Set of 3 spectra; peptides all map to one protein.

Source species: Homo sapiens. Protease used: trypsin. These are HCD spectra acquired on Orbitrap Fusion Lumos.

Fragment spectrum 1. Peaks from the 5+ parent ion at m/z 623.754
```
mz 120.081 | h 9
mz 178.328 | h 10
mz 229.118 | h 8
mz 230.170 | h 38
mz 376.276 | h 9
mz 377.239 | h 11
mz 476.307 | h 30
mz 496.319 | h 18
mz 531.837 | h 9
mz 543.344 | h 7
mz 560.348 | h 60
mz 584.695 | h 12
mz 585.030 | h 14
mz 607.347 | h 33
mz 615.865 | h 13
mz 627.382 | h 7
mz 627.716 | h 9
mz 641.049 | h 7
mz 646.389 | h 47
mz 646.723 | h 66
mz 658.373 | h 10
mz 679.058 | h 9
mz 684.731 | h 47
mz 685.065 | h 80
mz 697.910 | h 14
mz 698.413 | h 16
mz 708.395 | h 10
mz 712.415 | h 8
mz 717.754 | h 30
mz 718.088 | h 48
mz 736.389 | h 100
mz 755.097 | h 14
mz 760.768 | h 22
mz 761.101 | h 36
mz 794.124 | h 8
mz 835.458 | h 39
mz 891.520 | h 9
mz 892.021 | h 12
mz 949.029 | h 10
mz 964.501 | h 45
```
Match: (+229.16)-FVMEVEVDGQK(+229.16)FQGAGSNK(+229.16)K(+229.16) (0.99)
Explained peaks: 376.276 y1, 496.319 y5++, 531.837 y6++, 560.348 y7++, 697.910 y9++, 584.695 y10+++, 627.382 y11+++, 646.389 y12+++, 684.731 y13+++, 717.754 y14+++, 760.768 y15+++, 377.239 b1, 476.307 b2, 607.347 b3, 736.389 b4, 835.458 b5, 964.501 b6, 615.865 y8-NH3++, 708.395 a4, 229.118 EV internal, 543.344 GQK(+229.16) internal, 658.373 DGQK(+229.16) internal, 120.081 imm. F, 230.170 intact tag, 585.030 y10+++ isotope, 627.716 y11+++ isotope, 646.723 y12+++ isotope, 685.065 y13+++ isotope, 698.413 y9++ isotope, 718.088 y14+++ isotope, 761.101 y15+++ isotope

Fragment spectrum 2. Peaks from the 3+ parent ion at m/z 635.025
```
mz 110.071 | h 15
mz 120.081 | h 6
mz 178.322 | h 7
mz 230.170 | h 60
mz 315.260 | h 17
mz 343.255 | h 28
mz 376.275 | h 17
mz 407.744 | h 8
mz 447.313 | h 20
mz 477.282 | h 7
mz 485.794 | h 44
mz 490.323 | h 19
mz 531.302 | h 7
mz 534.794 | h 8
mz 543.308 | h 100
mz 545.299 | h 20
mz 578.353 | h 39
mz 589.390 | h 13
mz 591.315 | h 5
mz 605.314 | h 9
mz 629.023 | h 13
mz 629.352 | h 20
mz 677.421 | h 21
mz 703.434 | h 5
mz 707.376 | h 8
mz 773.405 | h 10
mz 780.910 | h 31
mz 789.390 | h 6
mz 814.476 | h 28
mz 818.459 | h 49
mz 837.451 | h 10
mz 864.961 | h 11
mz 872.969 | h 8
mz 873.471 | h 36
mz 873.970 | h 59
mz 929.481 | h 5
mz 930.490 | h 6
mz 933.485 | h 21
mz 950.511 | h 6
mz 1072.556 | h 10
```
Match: (+229.16)-IFVNDDRHVMAK(+229.16) (0.99)
Explained peaks: 376.275 y1, 447.313 y2, 578.353 y3, 677.421 y4, 814.476 y5, 407.744 y5++, 485.794 y6++, 543.308 y7++, 707.376 y10++, 780.910 y11++, 343.255 b1, 490.323 b2, 589.390 b3, 703.434 b4, 818.459 b5, 933.485 b6, 545.299 b7++, 477.282 y6-NH3++, 534.794 y7-NH3++, 1072.556 b7-NH3, 605.314 b8-NH3++, 315.260 a1, 629.023 p-H2O+++, 629.352 p-NH3+++, 110.071 imm. H, 120.081 imm. F, 230.170 intact tag

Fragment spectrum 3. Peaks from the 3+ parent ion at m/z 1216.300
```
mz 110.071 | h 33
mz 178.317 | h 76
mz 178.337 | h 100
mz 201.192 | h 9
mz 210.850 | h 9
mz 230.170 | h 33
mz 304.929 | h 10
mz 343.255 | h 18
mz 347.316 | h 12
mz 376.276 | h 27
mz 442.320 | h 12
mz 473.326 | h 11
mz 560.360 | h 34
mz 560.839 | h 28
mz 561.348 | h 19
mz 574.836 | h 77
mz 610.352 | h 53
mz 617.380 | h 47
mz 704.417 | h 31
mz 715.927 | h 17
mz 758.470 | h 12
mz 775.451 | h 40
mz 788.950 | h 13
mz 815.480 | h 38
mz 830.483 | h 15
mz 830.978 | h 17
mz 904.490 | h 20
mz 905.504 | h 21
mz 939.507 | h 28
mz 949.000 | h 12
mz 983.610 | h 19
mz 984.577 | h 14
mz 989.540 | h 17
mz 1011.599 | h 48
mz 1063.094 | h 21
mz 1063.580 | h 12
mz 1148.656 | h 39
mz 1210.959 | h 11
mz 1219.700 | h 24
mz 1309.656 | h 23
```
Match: (+229.16)-LVSQTGPVHAPIFTMSVEVDGNSFEASGPSK(+229.16) (0.99)
Explained peaks: 376.276 y1, 560.360 y3, 617.380 y4, 704.417 y5, 775.451 y6, 904.490 y7, 1309.656 y11, 343.255 b1, 442.320 b2, 758.470 b5, 815.480 b6, 1011.599 b8, 1148.656 b9, 574.836 b9++, 1219.700 b10, 610.352 b10++, 788.950 b13++, 830.483 b14-H2O++, 939.507 b16-H2O++, 989.540 b17-NH3++, 983.610 a8, 110.071 imm. H, 230.170 intact tag, 830.978 b14-H2O++ isotope

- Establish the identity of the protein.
  Interleukin enhancer-binding factor 3 (ILF3, Q12906).

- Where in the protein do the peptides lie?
  IFVNDDRHVMAK (6-17), LVSQTGPVHAPIFTMSVEVDGNSFEASGPSK (420-450), FVMEVEVDGQKFQGAGSNKK (555-574).

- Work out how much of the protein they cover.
  Of the 894 residues in the protein, the peptides cover 63, or 7%.